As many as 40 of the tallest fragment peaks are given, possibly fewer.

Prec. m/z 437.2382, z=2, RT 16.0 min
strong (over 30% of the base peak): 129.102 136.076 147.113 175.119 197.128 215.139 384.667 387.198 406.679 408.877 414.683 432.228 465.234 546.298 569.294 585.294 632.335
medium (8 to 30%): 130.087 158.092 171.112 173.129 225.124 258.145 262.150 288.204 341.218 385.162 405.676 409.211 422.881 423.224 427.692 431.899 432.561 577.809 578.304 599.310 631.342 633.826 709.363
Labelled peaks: y_1 +K at 147.113 | y_5 at 631.342 | b_5 at 599.310 | y_1-18 at 129.102 | y_1-17 at 130.087 | y_2-17 at 258.145 | b_2-18 at 225.124 | b_6-18 at 709.363 | a_2 at 215.139
Ranking:
* ELENLQK (prob. 90%)
PTMs: none
Theoretical neutral mass: 872.4603 Da
Cleavages seen: 3 of 6
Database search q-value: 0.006
Protein: Leucine-rich repeat-containing protein 40 (LRRC40, Q9H9A6)
Position in protein: 126-132
Measured neutral mass: 872.462 Da
Order not fixed by the main ion series: E1-L2, E3-L5

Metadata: The sample was obtained from Homo sapiens. The study asks how meningitis-causing bacteria (NMEC, GBS and SPN) cross the blood-brain barrier, testing whether bacteria-containing vesicles fuse with transferrin receptor vesicles to allow transcytosis in human brain microvascular endothelial cells. Bacteria-containing vesicles were isolated magnetically from infected cells for proteomic analysis. Conditions of this sample: strain: HBMEC (human brain microvascular endothelial cells). Proteins were subjected to digestion with trypsin. Measured on Q Exactive HF (HCD).